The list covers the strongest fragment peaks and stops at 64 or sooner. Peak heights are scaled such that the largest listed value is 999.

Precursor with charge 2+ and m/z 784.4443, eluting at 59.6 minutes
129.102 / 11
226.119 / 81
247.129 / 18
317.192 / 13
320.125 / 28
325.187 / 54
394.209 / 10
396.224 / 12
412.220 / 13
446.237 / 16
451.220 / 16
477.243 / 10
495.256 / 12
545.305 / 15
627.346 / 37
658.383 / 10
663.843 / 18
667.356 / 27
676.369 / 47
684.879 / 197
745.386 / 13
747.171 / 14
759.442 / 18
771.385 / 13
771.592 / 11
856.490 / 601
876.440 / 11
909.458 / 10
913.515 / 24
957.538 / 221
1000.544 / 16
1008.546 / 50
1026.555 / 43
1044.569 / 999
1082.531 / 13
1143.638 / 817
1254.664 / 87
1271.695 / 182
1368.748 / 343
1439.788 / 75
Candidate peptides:
1. KAPQVSTPTLVEAAR: 99%
Monoisotopic mass: 1566.8730 Da
Mass error: +0.7 ppm
Matched intensity: 92%
Bonds covered: 12 of 14
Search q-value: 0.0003
Protein match: Albumin (Alb, P07724)
Taxon: Mus musculus
Neutral mass: 1566.874 Da
Peptide ends: one end was not made by the enzyme
Fragment matches: 226.119 int(PQ), 317.192 y3, 325.187 int(PQV), 396.224 b8-H2O²⁺, 412.220 int(PQVS), 446.237 y4, 545.305 y5, 627.346 y12-H2O²⁺, 658.383 y6, 676.369 y13-NH3²⁺, 684.879 y13²⁺, 759.442 y7, 856.490 y8, 957.538 y9, 1026.555 y10-H2O, 1044.569 y10, 1143.638 y11, 1254.664 y12-NH3, 1271.695 y12, 1368.748 y13, 1439.788 y14

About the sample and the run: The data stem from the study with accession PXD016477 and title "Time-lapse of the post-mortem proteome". Biological source: Mus musculus. Conditions of this sample: strain: CBB6F1; material: mandible (dentary); genotype: wild type; treatment: post-mortem at 21 °C; time: 24 h post-mortem. Protein cleavage by trypsin. Spectra from Q Exactive.